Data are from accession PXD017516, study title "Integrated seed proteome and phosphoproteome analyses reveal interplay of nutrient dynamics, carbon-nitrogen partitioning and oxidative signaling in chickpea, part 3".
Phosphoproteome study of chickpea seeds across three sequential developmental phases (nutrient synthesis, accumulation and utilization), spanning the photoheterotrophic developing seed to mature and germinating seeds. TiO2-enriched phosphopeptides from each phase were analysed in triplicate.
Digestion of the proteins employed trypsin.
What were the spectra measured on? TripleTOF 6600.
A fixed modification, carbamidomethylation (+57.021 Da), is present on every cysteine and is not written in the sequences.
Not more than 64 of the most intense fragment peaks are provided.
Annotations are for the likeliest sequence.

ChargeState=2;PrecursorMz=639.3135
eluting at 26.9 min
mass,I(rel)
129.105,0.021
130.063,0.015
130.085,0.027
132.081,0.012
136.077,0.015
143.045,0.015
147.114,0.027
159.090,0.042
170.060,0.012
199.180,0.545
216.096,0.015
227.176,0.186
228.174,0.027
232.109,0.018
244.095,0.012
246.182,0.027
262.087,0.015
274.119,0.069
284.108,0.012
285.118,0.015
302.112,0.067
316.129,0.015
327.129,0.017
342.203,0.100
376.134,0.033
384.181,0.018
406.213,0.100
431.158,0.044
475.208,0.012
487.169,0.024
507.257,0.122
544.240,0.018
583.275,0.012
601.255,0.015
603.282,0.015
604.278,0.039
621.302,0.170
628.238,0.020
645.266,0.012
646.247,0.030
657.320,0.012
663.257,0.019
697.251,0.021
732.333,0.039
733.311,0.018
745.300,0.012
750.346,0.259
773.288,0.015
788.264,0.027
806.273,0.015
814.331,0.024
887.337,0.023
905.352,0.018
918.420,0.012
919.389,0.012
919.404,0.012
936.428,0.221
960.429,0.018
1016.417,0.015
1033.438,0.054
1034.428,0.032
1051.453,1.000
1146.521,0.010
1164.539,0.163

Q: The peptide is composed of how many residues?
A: Residues: 10.

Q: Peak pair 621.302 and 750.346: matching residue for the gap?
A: Subtraction gives 129.044, which matches the residue mass of glutamate (E) (129.043).

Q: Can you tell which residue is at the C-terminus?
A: That is lysine (K).

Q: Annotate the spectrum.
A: y1 +K at 147.114 | y2 +V at 246.182 | y3 +C at 406.213 | y4 +T at 507.257 | y5 +N at 621.302 | y6 +E at 750.346 | y7 +W at 936.428 | y8 +D at 1051.453 | y9 +I at 1164.539 | b2 +II at 227.176 | b3 +D at 342.203 | b5 +WE at 657.320 | y1-NH3 at 130.085 | y5-NH3 at 604.278 | y6-H2O at 732.333 | y6-NH3 at 733.311 | y7-H2O at 918.420 | y7-NH3 at 919.404 | y8-H2O at 1033.438 | y8-NH3 at 1034.428 | y9-H2O at 1146.521 | a2 at 199.180 | internal EN at 244.095 | internal TC at 262.087 | internal DW-CO at 274.119 | internal DW at 302.112 | internal WE at 316.129 | internal DWE at 431.158 | internal IDWE at 544.240 | immonium W at 159.090

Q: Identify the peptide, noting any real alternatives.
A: IIDWENTCVK
Probability: 99%

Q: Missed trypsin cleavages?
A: No site was missed.

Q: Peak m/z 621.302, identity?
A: Identity of m/z 621.302: y5 - the last 5 residues (NTCVK), charge 1+.

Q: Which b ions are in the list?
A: b2, b3 and b5.

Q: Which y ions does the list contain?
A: y1, y2, y3, y4, y5, y6, y7, y8 and y9.